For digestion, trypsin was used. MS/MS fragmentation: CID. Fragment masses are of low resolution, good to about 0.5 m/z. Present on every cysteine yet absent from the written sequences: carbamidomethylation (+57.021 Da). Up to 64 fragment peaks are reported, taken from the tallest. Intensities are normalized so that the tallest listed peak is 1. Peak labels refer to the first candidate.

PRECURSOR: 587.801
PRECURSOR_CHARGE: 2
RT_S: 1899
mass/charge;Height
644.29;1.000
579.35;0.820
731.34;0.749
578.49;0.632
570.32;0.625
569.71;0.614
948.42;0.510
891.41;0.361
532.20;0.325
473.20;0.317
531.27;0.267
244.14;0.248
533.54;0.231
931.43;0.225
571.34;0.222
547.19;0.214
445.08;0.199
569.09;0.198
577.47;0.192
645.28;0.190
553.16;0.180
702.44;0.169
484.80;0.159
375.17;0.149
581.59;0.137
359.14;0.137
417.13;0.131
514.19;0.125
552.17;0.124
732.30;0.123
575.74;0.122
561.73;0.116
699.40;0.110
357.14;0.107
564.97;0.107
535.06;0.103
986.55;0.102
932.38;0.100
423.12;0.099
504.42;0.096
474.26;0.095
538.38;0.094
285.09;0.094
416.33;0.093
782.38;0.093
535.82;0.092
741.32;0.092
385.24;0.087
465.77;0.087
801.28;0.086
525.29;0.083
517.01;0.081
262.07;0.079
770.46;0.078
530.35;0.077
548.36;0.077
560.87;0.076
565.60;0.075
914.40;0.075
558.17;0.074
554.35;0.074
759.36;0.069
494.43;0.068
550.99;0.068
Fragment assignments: 244.14 [y2 +PK] | 359.14 [y3 +D] | 416.33 [y4 +G] | 473.20 [y5 +G] | 699.40 [y7 +II] | 770.46 [y8 +A] | 986.55 [y10 +TD] | 702.44 [b7] | 759.36 [b8 +G] | 931.43 [b10 +GD] | 741.32 [b8-H2O] | 914.40 [b10-NH3] | 262.07 [a3] | 578.49 [precursor-H2O²⁺] | 474.26 [y5 isotope] | 932.38 [b10 isotope]
Putative peptide: TSTDAIIGGDPK
Certainty: confident, 99%
Formula: C49H83N13O20 | Calculated mass: 1173.5877 Da | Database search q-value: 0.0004 | Neutral mass: 1173.587 Da | Order taken from the database: T1-S2, T3-D4, P11-K12